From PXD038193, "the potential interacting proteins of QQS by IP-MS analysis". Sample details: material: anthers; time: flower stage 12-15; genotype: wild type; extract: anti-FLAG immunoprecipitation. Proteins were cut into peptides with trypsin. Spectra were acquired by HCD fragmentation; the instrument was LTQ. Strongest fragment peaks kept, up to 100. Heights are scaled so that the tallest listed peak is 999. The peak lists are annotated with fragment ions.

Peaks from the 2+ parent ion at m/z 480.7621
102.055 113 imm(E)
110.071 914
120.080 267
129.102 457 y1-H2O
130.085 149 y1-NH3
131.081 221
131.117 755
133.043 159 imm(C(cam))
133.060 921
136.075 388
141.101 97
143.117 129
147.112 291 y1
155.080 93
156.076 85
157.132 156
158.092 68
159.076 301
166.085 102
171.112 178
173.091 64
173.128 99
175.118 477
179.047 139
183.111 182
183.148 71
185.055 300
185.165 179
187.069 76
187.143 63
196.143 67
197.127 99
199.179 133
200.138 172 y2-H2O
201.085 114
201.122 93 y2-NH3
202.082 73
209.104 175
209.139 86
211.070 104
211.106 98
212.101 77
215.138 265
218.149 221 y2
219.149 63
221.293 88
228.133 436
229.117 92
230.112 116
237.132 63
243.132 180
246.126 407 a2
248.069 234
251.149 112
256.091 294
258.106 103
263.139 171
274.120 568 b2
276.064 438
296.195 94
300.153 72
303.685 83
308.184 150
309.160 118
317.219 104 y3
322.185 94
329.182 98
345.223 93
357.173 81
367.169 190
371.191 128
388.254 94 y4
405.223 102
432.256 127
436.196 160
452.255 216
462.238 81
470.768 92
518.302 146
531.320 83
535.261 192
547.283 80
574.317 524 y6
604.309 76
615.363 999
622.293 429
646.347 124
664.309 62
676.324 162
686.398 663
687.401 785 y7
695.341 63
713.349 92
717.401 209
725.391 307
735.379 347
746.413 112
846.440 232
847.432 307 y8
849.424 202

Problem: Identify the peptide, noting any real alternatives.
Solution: LC[Carbamidomethyl]LGEAVAK
Assignment confidence: 99%

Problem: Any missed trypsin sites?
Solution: It has none.